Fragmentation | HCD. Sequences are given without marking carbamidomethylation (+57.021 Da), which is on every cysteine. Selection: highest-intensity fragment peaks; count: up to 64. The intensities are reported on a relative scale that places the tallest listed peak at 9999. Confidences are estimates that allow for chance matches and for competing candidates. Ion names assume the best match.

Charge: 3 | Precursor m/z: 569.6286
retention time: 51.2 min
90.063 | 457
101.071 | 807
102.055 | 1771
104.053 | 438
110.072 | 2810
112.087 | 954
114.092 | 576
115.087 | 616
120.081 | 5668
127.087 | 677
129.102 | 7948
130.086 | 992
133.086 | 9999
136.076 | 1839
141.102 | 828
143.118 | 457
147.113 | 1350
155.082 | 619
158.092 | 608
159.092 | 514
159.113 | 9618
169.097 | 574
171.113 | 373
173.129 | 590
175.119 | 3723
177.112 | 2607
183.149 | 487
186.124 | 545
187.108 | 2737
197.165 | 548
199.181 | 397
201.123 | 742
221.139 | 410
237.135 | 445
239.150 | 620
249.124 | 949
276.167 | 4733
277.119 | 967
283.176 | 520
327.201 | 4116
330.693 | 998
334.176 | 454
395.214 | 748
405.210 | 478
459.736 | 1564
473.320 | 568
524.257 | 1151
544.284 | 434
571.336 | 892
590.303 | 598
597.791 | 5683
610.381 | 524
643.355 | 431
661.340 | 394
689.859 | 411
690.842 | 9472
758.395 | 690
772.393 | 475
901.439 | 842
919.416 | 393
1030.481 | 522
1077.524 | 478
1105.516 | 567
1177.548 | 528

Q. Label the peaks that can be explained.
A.
y1	175.119
y2	276.167
y3	405.210
y9++	597.791
y11++	690.842
b5++	330.693
b6++	395.214
b7++	459.736
b8++	524.257
y1-NH3	158.092
y4-NH3	544.284
y9-NH3	1177.548
b5-NH3	643.355
b6-NH3	772.393
b7-NH3	901.439
b8-NH3	1030.481
int SVF	334.176
E immonium	102.055
R-NH3 immonium	112.087
F immonium	120.081

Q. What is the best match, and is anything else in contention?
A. [Acetyl]-RKSVFEEEVRETR
Estimated probability: 90%

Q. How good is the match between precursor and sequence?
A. m/z calculated: 569.6322. Resulting error: -6.3 ppm.

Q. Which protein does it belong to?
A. Lamin-B2 (LMNB2, Q03252), residues 222 to 234.

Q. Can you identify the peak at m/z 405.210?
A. m/z 405.210 is labelled y3, which refers to the last 3 residues (ETR), charge 1+.

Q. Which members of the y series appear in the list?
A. y1, y2, y3, y9 and y11.